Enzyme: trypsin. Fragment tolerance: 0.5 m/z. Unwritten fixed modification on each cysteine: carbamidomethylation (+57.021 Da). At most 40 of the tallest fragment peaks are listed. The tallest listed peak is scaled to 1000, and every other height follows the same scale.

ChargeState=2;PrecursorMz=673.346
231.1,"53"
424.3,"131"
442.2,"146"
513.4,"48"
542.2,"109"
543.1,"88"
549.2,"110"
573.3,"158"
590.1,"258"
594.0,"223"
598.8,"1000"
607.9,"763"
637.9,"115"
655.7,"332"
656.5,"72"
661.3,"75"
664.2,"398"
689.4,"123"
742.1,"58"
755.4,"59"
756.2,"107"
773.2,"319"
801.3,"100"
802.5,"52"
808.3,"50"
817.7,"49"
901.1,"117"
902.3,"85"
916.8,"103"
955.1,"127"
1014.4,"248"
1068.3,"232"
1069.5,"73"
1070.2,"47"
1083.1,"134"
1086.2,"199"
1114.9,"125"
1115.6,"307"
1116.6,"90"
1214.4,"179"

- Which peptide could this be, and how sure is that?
  ADENDEVKITVI, probability 0.99

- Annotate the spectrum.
  231.1 y2, 573.3 y5, 607.9 b11^2+, 637.9 y11^2+, 664.2 precursor-H2O^2+, 755.4 b7-H2O, 756.2 b7-NH3, 773.2 b7, 801.3 y7, 802.5 y7 iso1, 901.1 b8, 1014.4 b9, 1115.6 b10, 1116.6 b10 iso1, 1214.4 b11